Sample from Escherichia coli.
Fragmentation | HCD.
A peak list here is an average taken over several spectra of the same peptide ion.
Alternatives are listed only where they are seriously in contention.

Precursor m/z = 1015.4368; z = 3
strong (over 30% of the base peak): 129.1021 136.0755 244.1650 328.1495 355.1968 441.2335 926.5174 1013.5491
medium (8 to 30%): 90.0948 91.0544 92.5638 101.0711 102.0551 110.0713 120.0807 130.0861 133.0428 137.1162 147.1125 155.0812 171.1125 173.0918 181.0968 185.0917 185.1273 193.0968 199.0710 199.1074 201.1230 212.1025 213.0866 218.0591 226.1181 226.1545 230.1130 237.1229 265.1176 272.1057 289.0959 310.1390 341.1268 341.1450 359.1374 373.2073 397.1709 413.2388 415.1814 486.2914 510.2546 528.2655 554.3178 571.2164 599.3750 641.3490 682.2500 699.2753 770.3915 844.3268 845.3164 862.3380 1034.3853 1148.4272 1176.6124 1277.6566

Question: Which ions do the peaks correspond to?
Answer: 147.1125 y1 +K | 244.1650 y2 +P | 373.2073 y3 +E | 486.2914 y4 +I | 599.3750 y5 +L | 926.5174 y8 +PTE | 1013.5491 y9 +S | 1176.6124 y10 +Y | 1277.6566 y11 +T | 272.1057 b2 +C[Pyro-carbamidomethyl]K | 359.1374 b3 +S | 571.2164 b5 +PD | 699.2753 b6 +Q | 862.3380 b7 +Y | 1034.3853 b9 +GD | 1148.4272 b10 +N | 129.1021 y1-H2O | 130.0861 y1-NH3 | 226.1545 y2-H2O | 355.1968 y3-H2O | 341.1268 b3-H2O | 682.2500 b6-NH3 | 844.3268 b7-H2O | 845.3164 b7-NH3 | 155.0812 int. AT-H2O | 171.1125 int. PT-CO | 173.0918 int. AT | 181.0968 int. PT-H2O | 185.0917 int. SP | 199.1074 int. PT | 212.1025 int. GAT-H2O | 213.0866 int. PD | 230.1130 int. GAT | 237.1229 int. TY-CO | 265.1176 int. TY | 310.1390 int. PTE-H2O | 328.1495 int. PTE | 341.1450 int. PDQ | 415.1814 int. SPTE | 441.2335 int. PTEL | 554.3178 int. PTELI | 101.0711 imm Q | 102.0551 imm E | 133.0428 imm C(cam) | 136.0755 imm Y

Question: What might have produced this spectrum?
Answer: C[Pyro-carbamidomethyl]KSPDQYGDNC[Carbamidomethyl]EVCGATYSPTELIEPK, 99%

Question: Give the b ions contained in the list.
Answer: b2, b3, b5, b6, b7, b9 and b10.

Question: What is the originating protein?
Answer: Methionine--tRNA ligase (metG, P00959), residues 149 to 175.

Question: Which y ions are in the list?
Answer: y1, y2, y3, y4, y5, y8, y9, y10 and y11.